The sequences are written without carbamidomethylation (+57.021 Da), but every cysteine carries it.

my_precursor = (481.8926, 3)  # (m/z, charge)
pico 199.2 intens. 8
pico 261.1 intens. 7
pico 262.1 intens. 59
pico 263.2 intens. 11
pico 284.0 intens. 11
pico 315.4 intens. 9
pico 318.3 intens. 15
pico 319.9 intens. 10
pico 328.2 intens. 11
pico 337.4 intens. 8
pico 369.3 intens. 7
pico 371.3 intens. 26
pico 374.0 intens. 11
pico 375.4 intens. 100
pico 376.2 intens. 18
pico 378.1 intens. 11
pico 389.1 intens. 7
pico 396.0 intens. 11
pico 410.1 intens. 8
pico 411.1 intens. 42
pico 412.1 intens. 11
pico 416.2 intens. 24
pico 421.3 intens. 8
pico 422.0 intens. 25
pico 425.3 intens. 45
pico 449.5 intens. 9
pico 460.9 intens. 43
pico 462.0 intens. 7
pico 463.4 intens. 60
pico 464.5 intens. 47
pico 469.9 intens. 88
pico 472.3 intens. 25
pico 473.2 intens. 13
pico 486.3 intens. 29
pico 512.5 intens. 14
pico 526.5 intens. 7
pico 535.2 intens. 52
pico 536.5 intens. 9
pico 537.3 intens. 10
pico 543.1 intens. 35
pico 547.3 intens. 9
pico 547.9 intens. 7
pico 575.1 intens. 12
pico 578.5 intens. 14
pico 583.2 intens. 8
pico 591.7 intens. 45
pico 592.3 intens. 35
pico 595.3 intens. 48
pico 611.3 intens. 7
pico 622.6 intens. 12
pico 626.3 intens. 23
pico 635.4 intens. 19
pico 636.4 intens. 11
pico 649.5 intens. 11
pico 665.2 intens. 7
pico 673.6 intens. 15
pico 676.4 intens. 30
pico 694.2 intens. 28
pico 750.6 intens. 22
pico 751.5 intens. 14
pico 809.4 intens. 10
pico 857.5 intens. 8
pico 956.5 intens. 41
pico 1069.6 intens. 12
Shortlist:
  RGS[Phospho]DVVDM[Oxidation]LISR	99%
Mods: phosphorylation on S3 and oxidation on M8; Elemental formula: C55H99N18O23PS; Precursor error: -2.0 ppm; Matched intensity: 51%; Neutral mass: 1442.656 Da; Residues the ladder does not order: R1-V5, S11-R12
Peak annotations: 262.1 y2; 318.3 y5^2; 375.4 y3; 376.2 y3 13C; 425.3 y7^2; 449.5 precursor-H3PO4^3; 469.9 b8-H2O^2; 486.3 b9-H3PO4^2; 526.5 b9-H2O^2; 535.2 b9^2; 543.1 b10-H3PO4^2; 591.7 b10^2; 595.3 b5; 626.3 b11-H2O^2; 635.4 y5 or b11^2; 694.2 b6; 750.6 y6; 751.5 y6 13C; 809.4 b7; 956.5 b8; 1069.6 b9

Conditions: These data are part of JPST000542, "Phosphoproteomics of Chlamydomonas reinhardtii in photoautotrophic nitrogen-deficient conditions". Phosphopeptide-enriched digests of Chlamydomonas cells analysed by LC-MS/MS on an LTQ Orbitrap. The sample: organism: Chlamydomonas reinhardtii; material: cells; genotype: wild type; medium: photoautotrophic, nitrogen-deficient, air with 5% CO2. Enzymatic digestion was performed using trypsin. The mass spectrometer was LTQ Orbitrap. Fragments were measured at unit resolution, so match them within 0.5 m/z.